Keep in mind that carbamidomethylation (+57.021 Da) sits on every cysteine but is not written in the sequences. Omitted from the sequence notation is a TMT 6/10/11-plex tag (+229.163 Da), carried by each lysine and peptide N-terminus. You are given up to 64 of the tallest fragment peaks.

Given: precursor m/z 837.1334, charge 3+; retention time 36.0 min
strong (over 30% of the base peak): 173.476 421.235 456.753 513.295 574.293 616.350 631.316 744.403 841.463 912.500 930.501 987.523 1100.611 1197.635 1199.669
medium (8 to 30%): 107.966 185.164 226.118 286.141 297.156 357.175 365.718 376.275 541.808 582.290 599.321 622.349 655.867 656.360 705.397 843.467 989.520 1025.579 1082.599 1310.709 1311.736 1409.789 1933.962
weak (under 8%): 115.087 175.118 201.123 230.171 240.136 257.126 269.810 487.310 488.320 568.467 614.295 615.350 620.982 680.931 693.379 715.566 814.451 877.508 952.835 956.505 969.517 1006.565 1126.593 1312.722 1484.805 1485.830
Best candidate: TGVEPQAIGDIVIGSVLGPSSQR, very strong, 99%
Mods: only the fixed ones; Calculated monoisotopic mass: 2508.3751 Da; Precursor error: +1.3 ppm; Intensity explained: 74%; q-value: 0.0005; Stretches of unproven order: T1-V3, P5-Q6, P19-Q22
Fragment annotation: y1 = 175.118, int(PQ) = 226.118, intact tag = 230.171, int(GVE) = 286.141, int(PQA) = 297.156, int(AIGD) = 357.175, y9-H2O^2+ = 456.753, b3 = 487.310, y11-H2O^2+ = 541.808, y5 = 574.293, int(PQAIGD) = 582.290, y6-NH3 = 614.295, b4 = 616.350, y6 = 631.316, y14-H2O^2+ = 705.397, y7 = 744.403, b6 = 841.463, y8 = 843.467, b7 = 912.500, y9 = 930.501, y10-H2O = 969.517, y10 = 987.523, b8 = 1025.579, b9 = 1082.599, y11 = 1100.611, b10 = 1197.635, y12 = 1199.669, b11 = 1310.709, b12 = 1409.789, y15 = 1484.805

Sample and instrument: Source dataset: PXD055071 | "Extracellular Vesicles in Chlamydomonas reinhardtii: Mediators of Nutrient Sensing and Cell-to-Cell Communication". Taxon: Chlamydomonas reinhardtii. Cells grown in TAP or nitrogen-free TAP under continuous light at 25 °C; extracellular vesicles isolated from culture medium and proteins analysed by LC-MS/MS on an Orbitrap Fusion. The sample: material: extracellular vesicles from culture medium. For digestion, trypsin was used. Instrument and fragmentation method: Orbitrap Fusion, HCD.